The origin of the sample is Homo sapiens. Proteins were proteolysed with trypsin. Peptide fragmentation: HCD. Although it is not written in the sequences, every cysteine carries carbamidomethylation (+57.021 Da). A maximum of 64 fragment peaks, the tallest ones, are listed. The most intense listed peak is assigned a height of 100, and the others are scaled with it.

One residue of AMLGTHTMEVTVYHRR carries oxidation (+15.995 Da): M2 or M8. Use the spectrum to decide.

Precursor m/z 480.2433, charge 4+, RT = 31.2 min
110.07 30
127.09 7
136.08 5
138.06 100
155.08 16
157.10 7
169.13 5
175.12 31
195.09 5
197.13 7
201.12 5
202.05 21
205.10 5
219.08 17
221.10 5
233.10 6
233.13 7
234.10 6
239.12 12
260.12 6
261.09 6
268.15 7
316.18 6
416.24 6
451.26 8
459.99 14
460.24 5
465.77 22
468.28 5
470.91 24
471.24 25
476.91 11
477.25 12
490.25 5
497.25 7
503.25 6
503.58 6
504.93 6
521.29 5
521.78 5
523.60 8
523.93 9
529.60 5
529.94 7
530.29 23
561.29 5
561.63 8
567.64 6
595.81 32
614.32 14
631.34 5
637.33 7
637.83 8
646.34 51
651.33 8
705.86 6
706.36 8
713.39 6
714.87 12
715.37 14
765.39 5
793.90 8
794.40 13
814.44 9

So it is M2: AM[+15.9949]LGTHTMEVTVYHRR. The modification must be on M2, not on M8, to fit b2 at 219.08, y9^2 at 595.81 and y10^2 at 646.34.

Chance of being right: 99%
Identified fragments: 110.07 (imm H) | 136.08 (imm Y) | 155.08 (b2-CH4SO) | 175.12 (y1) | 201.12 (internal VT) | 205.10 (internal TM-CO) | 219.08 (b2) | 221.10 (internal TH-H2O) | 233.10 (internal TM) | 239.12 (internal TH) | 261.09 (internal ME) | 316.18 (y4^2) | 416.24 (y6^2) | 451.26 (y3-NH3) | 465.77 (y7^2) | 468.28 (y3) | 476.91 (y11^3) | 477.25 (y11^3+i) | 521.29 (y8-H2O^2) | 521.78 (y8-NH3^2) | 529.60 (y13^3) | 529.94 (y13^3+i) | 530.29 (y8^2) | 595.81 (y9^2) | 614.32 (y4-NH3) | 631.34 (y4) | 637.33 (y10-H2O^2) | 637.83 (y10-NH3^2) | 646.34 (y10^2) | 705.86 (y11-H2O^2) | 706.36 (y11-H2O^2+i) | 713.39 (y5-NH3) | 714.87 (y11^2) | 715.37 (y11^2+i) | 765.39 (y12^2) | 793.90 (y13^2) | 794.40 (y13^2+i) | 814.44 (y6-NH3)